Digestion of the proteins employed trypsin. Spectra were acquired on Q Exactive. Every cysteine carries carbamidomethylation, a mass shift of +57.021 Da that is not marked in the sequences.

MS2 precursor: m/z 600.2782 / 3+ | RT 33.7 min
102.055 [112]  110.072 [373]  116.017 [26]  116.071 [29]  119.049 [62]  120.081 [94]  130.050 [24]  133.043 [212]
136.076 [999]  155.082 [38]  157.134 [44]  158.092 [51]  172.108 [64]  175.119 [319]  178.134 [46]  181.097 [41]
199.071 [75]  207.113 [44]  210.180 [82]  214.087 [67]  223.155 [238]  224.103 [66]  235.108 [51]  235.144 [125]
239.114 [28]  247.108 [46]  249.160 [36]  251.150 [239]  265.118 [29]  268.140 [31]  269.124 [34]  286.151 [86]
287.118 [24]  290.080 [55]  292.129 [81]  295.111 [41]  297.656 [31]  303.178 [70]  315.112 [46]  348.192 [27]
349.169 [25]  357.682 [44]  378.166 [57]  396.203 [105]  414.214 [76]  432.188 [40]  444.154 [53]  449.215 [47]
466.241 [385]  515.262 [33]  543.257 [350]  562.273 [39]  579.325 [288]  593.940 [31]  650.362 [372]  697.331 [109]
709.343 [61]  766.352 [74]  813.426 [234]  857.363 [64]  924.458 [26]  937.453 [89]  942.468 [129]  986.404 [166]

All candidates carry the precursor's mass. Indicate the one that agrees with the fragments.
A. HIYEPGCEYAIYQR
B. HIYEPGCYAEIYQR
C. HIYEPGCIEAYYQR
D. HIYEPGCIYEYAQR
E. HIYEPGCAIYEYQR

HIYEPGCEYAIYQR, choice A.

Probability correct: 0.99
Peak labels:
136.076 immonium Y
466.241 y3
110.072 immonium H
650.362 y5
543.257 b4
175.119 y1
579.325 y4
251.150 b2
223.155 a2
813.426 y6
133.043 immonium C(cam)
986.404 b8
942.468 y7
102.055 immonium E
697.331 b6
396.203 b3-H2O
286.151 y2-NH3
292.129 int(YQ)
414.214 b3
303.178 y2
857.363 b7
290.080 int(CE)
444.154 int(EPGC)
158.092 y1-NH3
235.108 int(YA)
449.215 y3-NH3
315.112 int(PGC)
207.113 int(YA-CO)
155.082 int(PG)
515.262 a4
348.192 int(YAI)
924.458 y7-H2O
349.169 b6++